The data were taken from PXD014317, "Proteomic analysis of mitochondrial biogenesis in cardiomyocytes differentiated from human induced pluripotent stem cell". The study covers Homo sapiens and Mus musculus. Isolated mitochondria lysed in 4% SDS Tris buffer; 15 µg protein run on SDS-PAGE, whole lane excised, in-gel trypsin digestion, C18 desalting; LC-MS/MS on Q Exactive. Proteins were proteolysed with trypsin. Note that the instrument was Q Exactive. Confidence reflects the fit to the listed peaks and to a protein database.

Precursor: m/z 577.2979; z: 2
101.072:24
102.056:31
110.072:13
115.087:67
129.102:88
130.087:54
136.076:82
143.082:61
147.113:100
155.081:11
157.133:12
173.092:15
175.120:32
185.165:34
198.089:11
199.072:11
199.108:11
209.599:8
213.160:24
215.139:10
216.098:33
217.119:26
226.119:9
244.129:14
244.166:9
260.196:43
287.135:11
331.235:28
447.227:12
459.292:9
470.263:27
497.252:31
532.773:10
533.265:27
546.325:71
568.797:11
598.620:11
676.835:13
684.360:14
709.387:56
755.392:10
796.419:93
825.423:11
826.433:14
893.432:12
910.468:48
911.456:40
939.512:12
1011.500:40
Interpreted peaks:
imm. Q: 101.072
a2: 115.087
y1-18: 129.102
y1-17: 130.087
imm. Y: 136.076
b2: 143.082
y1: 147.113
int. AT-18: 155.081
int. AT: 173.092
int. TN-18: 198.089
int. TN: 216.098
b3-18: 226.119
b3: 244.129
y2: 260.196
int. ATN: 287.135
y3: 331.235
y8-17^2+: 447.227
y4: 459.292
y9-18^2+: 497.252
y10-18^2+: 532.773
y10-17^2+: 533.265
y5: 546.325
y6: 709.387
y7: 796.419
y8-17: 893.432
y8: 910.468
y9: 1011.500
Sequence: AATNSYSQALK [99%]
Molecular formula: C49H80N14O18
Calculated monoisotopic mass: 1152.5775 Da
Mass error: +3.2 ppm
Backbone bonds with an ion: 9 of 10
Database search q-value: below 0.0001
Protein match: Protein unc-45 homolog B (UNC45B, Q8IWX7)
Protein positions: 24-34
Organism: Homo sapiens
Observed mass: 1152.581 Da
Order taken from the database: none